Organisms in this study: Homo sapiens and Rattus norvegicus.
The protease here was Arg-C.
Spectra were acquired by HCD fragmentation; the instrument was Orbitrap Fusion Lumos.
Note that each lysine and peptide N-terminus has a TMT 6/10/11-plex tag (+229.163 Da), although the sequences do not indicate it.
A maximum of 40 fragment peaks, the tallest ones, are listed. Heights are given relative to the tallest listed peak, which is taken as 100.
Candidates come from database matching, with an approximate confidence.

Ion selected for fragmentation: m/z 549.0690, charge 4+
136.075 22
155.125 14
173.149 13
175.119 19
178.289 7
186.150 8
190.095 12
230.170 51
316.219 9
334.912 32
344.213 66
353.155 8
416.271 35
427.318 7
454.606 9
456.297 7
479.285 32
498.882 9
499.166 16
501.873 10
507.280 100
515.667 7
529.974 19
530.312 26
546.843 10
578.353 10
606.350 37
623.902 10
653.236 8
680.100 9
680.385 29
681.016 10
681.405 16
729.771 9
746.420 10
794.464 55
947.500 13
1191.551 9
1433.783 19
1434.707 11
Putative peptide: NYVPEDEDLKKR (firm, 99%)
Chemical formula: C89[13C]12H164N21[15N]3O29 | Explained intensity: 69% | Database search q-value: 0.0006 | From protein: Coiled-coil domain-containing protein 12 (CCDC12, Q8WUD4) | Precursor neutral mass: 2192.247 Da | Stretches of unproven order: P4-E5, E7-D8, L9-K11
Peak assignments:
Imm-Y	136.075
y1+	175.119
tag ion	230.170
a1+	316.219
y4+++	334.912
b1+	344.213
y6+++	416.271
y7+++	454.606
a2+	479.285
b2+	507.280
y9+++	529.974
y9+++ iso1	530.312
a3+	578.353
b3+	606.350
y6++	623.902
y7++	681.405
y9++	794.464
b8+	1191.551